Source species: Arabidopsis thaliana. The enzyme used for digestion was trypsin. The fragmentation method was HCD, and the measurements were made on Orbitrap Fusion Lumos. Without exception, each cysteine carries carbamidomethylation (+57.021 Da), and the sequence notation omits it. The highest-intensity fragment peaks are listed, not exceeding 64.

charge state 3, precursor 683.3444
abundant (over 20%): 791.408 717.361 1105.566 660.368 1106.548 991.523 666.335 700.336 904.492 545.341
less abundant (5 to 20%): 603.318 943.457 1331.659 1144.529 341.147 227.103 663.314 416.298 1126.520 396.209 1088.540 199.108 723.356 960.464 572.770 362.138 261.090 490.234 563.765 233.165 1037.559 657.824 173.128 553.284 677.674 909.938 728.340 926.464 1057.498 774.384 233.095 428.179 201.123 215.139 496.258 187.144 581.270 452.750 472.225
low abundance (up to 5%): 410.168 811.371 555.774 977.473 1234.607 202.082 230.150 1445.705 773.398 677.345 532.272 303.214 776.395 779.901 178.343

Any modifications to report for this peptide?
None to report.

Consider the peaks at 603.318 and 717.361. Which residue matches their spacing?
A residue mass of 114.043, that of asparagine (N), matches the observed gap of 114.043.

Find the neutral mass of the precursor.
First m/z − 1.00728, then × 3: 2047.011 Da.

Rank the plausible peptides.
KTMEINPENSIMDELRK 0.99

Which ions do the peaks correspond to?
{"173.128": "SI-CO internal", "199.108": "PE-CO internal", "201.123": "SI internal", "202.082": "NS internal", "227.103": "PE internal", "230.150": "b2", "233.095": "TM internal", "261.090": "ME internal", "303.214": "y2", "341.147": "NPE internal", "362.138": "TME internal", "396.209": "y6^2+", "416.298": "y3", "428.179": "PENS internal", "452.750": "y7^2+", "490.234": "b4", "545.341": "y4", "553.284": "y9^2+", "563.765": "b10-H2O^2+", "572.770": "b10^2+", "603.318": "b5", "657.824": "y11-NH3^2+", "660.368": "y5", "666.335": "y11^2+", "677.345": "precursor-H2O^3+", "677.674": "precursor-NH3^3+", "700.336": "b6-NH3", "717.361": "b6", "723.356": "y12^2+", "773.398": "y6-H2O", "774.384": "y6-NH3", "779.901": "y13^2+", "791.408": "y6", "904.492": "y7", "909.938": "y15^2+", "943.457": "b8", "960.464": "y16^2+", "991.523": "y8", "1057.498": "b9", "1088.540": "y9-NH3", "1105.566": "y9", "1126.520": "b10-H2O", "1144.529": "b10", "1234.607": "y10", "1331.659": "y11", "1445.705": "y12"}

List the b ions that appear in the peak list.
b2, b4, b5, b6, b8, b9 and b10.